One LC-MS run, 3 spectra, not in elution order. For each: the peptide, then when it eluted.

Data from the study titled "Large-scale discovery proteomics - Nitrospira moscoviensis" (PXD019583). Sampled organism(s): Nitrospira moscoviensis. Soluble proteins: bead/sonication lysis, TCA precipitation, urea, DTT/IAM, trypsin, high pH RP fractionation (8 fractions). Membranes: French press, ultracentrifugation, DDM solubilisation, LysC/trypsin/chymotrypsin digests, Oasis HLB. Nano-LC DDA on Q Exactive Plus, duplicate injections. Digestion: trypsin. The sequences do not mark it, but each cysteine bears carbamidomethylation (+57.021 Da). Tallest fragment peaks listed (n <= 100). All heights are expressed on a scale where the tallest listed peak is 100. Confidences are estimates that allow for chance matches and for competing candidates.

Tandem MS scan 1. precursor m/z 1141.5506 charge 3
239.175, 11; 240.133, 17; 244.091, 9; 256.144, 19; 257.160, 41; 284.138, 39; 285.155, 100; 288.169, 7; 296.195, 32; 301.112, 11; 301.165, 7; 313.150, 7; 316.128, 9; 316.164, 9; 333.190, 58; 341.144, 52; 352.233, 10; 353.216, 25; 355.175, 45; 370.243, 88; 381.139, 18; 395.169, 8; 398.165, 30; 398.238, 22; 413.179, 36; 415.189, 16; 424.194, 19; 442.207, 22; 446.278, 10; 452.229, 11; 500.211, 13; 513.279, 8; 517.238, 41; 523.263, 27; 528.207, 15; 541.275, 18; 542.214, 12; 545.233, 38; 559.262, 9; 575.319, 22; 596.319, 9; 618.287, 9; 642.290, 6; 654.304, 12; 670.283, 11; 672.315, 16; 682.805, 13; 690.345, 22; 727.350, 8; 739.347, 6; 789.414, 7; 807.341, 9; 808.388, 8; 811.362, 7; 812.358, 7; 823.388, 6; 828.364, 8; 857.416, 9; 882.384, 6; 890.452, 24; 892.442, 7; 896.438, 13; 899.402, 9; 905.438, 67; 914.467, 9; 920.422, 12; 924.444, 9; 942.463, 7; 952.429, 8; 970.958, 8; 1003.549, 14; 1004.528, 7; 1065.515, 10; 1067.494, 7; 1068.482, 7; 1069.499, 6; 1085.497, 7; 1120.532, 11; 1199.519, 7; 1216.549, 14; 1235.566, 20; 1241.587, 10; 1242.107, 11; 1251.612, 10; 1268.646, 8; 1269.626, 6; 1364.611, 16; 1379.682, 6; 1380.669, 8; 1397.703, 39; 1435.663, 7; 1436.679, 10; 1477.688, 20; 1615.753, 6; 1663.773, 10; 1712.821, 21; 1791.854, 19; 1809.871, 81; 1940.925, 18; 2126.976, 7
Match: GGIGLPNEGFPWASVMPPW[Dioxidation]EQHLTVDEIWK
Certainty: very likely
Ions assigned: 333.19 -> y2 | 446.28 -> y3 | 575.32 -> y4 | 690.35 -> y5 | 789.41 -> y6 | 890.45 -> y7 | 1003.55 -> y8 | 1268.65 -> y10 | 1397.70 -> y11 | 1615.75 -> y12 | 808.39 -> y12++ | 1712.82 -> y13 | 1809.87 -> y14 | 905.44 -> y14++ | 1940.93 -> y15 | 970.96 -> y15++ | 285.16 -> b4 | 398.24 -> b5 | 942.46 -> b10 | 316.16 -> y2-NH3 | 1379.68 -> y11-H2O | 1380.67 -> y11-NH3 | 1791.85 -> y14-H2O | 896.44 -> y14-H2O++ | 924.44 -> b10-H2O | 257.16 -> a4 | 370.24 -> a5 | 914.47 -> a10 | 301.11 -> internal-NEG | 341.14 -> internal-PNE | 355.18 -> internal-PWA | 395.17 -> internal-EQH | 398.17 -> internal-PNEG | 413.18 -> internal-PPW[Dioxidation] | 442.21 -> internal-PWAS | 541.28 -> internal-PWASV | 545.23 -> internal-PNEGF | 642.29 -> internal-PNEGFP | 670.28 -> internal-PPW[Dioxidation]EQ | 672.32 -> internal-PWASVM | 807.34 -> internal-PPW[Dioxidation]EQH
RT (min): 102.9

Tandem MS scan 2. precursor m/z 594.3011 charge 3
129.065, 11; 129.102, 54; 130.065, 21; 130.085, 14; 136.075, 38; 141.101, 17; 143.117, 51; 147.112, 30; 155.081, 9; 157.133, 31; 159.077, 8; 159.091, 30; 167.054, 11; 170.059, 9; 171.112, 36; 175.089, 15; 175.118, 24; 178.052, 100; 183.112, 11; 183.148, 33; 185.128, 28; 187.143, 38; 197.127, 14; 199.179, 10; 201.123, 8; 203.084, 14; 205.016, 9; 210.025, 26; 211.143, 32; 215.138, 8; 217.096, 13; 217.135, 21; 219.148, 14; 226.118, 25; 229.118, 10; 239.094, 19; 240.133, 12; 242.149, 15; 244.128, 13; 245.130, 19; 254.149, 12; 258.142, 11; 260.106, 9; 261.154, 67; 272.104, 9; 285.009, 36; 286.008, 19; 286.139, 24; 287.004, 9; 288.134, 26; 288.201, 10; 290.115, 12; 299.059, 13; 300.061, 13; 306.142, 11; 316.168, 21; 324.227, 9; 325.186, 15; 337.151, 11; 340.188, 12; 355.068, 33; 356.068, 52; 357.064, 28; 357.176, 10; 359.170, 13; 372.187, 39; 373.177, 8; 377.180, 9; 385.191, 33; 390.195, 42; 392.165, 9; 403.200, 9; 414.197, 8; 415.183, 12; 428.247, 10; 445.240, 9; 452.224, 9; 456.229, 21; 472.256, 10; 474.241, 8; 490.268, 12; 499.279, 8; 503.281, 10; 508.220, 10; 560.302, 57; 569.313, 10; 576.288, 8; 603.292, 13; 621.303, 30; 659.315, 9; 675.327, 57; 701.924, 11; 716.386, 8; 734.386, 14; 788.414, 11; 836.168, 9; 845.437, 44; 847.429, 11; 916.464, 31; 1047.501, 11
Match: LAFSAMLMAGLDGIENK
Certainty: near certain
Ions assigned: 147.11 -> y1 | 261.15 -> y2 | 390.20 -> y3 | 503.28 -> y4 | 560.30 -> y5 | 675.33 -> y6 | 788.41 -> y7 | 845.44 -> y8 | 916.46 -> y9 | 1047.50 -> y10 | 185.13 -> b2 | 490.27 -> b5 | 621.30 -> b6 | 734.39 -> b7 | 129.10 -> y1-H2O | 130.09 -> y1-NH3 | 244.13 -> y2-NH3 | 372.19 -> y3-H2O | 373.18 -> y3-NH3 | 472.26 -> b5-H2O | 603.29 -> b6-H2O | 716.39 -> b7-H2O | 847.43 -> b8-H2O | 157.13 -> a2 | 242.15 -> internal-AGL | 260.11 -> internal-MAG | 272.10 -> internal-SAM-H2O | 286.14 -> internal-GLD | 288.13 -> internal-AFS-H2O | 290.12 -> internal-SAM | 306.14 -> internal-AFS | 316.17 -> internal-AML | 357.18 -> internal-IEN | 377.18 -> internal-AFSA | 403.20 -> internal-SAML | 414.20 -> internal-GIEN | 415.18 -> internal-DGIE
RT (min): 102.6

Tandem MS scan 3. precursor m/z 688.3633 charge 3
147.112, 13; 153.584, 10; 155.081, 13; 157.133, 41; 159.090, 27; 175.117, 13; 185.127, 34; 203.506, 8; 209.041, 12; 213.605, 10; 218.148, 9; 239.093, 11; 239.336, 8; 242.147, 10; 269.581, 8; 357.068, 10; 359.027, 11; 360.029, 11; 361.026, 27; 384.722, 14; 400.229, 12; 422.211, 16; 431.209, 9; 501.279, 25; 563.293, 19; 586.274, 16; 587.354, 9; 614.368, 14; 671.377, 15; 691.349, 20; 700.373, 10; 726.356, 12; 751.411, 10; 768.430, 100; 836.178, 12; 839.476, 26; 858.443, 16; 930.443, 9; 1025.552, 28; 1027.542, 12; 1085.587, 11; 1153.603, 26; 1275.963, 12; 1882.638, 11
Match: ALYPSQHLQWAPGLTGPAR
Certainty: near certain
Ions assigned: 175.12 -> y1 | 400.23 -> y4 | 501.28 -> y5 | 614.37 -> y6 | 671.38 -> y7 | 768.43 -> y8 | 384.72 -> y8++ | 839.48 -> y9 | 1025.55 -> y10 | 1153.60 -> y11 | 858.44 -> y16++ | 185.13 -> b2 | 751.41 -> y8-NH3 | 157.13 -> a2 | 155.08 -> internal-PG | 242.15 -> internal-LQ | 563.29 -> internal-PSQHL | 691.35 -> internal-PSQHLQ | 159.09 -> imm. W
RT (min): 66.5